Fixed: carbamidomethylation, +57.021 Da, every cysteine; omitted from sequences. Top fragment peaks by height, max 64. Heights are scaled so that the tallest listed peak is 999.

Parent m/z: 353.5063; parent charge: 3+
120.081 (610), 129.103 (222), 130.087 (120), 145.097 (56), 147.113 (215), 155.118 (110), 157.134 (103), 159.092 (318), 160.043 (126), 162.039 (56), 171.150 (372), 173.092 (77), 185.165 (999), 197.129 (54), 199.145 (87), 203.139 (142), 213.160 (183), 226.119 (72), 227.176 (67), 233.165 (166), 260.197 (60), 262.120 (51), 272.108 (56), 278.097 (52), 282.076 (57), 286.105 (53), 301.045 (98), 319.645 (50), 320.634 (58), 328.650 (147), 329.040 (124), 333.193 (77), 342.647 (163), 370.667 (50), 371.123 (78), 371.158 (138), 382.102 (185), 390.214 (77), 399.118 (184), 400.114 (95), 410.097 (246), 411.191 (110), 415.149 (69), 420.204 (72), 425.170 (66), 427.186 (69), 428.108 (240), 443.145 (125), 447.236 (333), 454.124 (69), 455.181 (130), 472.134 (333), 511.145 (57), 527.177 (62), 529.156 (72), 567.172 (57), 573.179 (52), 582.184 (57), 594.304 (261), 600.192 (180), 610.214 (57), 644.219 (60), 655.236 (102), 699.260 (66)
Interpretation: GGAGPGGTGGGWK, 90%
Mods: none; Molecular formula: C45H67N15O15; Mass error: +2.8 ppm; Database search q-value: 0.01; Taxon: Mus musculus; Neutral mass: 1057.497 Da; Order not shown by the fragments: G1-G9
What each peak is: 129.103 = y1-H2O | 130.087 = y1-NH3 | 147.113 = y1 | 159.092 = immonium W | 333.193 = y2 | 390.214 = y3 | 447.236 = y4

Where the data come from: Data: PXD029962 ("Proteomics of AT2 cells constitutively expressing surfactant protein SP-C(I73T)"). Sample species: Mus musculus. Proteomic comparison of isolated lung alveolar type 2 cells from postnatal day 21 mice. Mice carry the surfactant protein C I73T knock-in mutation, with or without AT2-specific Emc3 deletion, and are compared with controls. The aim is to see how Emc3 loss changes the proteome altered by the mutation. AT2 cells isolated, proteins extracted by MPLEx, reduced, alkylated, trypsin digested, C18 desalted; nanoLC (70 cm C18) on Q Exactive HF-X, data-dependent HCD, label-free. Sample details: strain: C57BL/6J; material: isolated lung alveolar type 2 cells; genotype: Sftpc I73T knock-in with Emc3 deletion in AT2 cells (I73T/CreERT;Emc3 flox/flox). The digestion used trypsin. The data were collected using HCD fragmentation.